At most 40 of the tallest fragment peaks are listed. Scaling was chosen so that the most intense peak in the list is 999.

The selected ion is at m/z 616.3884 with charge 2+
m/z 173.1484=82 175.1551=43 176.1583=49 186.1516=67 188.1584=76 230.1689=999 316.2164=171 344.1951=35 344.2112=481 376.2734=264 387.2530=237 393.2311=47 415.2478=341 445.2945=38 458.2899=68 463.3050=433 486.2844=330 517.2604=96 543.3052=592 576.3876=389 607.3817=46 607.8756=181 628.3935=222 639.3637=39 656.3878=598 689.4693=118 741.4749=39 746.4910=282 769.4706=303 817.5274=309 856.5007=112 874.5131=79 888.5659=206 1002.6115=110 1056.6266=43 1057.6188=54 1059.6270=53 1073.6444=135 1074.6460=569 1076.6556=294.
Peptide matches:
* (+229.16)-NAAGIISK(+229.16) (very strong)
Modifications: a TMT 6/10/11-plex tag on the N-terminus and a TMT 6/10/11-plex tag on K8; Precursor error: -6.4 ppm; Intensity explained: 79%; Cleavages seen: 7 of 7; Measured neutral mass: 1230.762 Da; Order not shown by the fragments: none
Identified fragments:
  376.2734 y(1)+
  463.3050 y(2)+
  576.3876 y(3)+
  689.4693 y(4)+
  746.4910 y(5)+
  817.5274 y(6)+
  888.5659 y(7)+
  344.2112 b(1)+
  415.2478 b(2)+
  486.2844 b(3)+
  543.3052 b(4)+
  656.3878 b(5)+
  769.4706 b(6)+
  856.5007 b(7)+
  445.2945 y(2)-H2O+
  639.3637 b(5)-NH3+
  316.2164 a(1)+
  387.2530 a(2)+
  458.2899 a(3)+
  628.3935 a(5)+
  741.4749 a(6)+
  607.3817 precursor-H2O++
  607.8756 precursor-NH3++
  230.1689 intact tag

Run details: Protein cleavage by trypsin. Which fragmentation method? HCD.